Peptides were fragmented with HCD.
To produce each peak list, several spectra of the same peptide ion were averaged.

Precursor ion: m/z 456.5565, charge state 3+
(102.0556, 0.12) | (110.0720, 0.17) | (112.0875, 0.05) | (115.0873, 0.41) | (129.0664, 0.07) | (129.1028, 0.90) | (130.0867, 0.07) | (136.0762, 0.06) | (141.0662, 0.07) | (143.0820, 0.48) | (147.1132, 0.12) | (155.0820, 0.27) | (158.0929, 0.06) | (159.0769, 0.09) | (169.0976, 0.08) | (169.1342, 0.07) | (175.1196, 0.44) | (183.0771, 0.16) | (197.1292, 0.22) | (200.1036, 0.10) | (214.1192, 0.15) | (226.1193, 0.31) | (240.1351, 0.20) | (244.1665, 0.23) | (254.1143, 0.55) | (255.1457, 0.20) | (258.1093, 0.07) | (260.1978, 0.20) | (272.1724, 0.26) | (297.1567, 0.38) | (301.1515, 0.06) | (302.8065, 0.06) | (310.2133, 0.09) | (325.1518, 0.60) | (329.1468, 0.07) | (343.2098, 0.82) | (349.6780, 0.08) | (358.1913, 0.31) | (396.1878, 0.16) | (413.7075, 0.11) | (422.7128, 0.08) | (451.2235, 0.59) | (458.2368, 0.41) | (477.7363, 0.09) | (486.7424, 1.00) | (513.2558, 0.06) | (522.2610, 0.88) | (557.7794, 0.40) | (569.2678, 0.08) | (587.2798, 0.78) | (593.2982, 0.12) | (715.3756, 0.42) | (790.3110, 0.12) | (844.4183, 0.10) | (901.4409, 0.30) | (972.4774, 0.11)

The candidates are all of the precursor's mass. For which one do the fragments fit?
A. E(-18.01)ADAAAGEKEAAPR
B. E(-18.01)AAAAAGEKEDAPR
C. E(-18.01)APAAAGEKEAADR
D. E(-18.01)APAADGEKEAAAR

B fits best. Matching the b and y ions to the spectrum gives 5 for A, 20 for B, 3 for C and 3 for D.

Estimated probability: 99%
Annotation:
ion	m/z
imm(E)	102.0556
imm(R-NH3)	112.0875
int AA-CO	115.0873
int AG	129.0664
int AA	143.0820
a2	155.0820
y1-NH3	158.0929
int AP	169.0976
y1	175.1196
b2	183.0771
int AAG	200.1036
int AAA	214.1192
a3	226.1193
b3	254.1143
y2-NH3	255.1457
int AGE	258.1093
y2	272.1724
a4	297.1567
b4	325.1518
int AAGE	329.1468
y3	343.2098
y6-NH3++	349.6780
y6++	358.1913
b5	396.1878
y7-H2O++	413.7075
y7++	422.7128
y8++	451.2235
y4	458.2368
y9-H2O++	477.7363
y9++	486.7424
y10-H2O++	513.2558
y10++	522.2610
y11++	557.7794
y5-H2O	569.2678
y5	587.2798
y12++	593.2982
y6	715.3756
y7	844.4183
y8	901.4409
y9	972.4774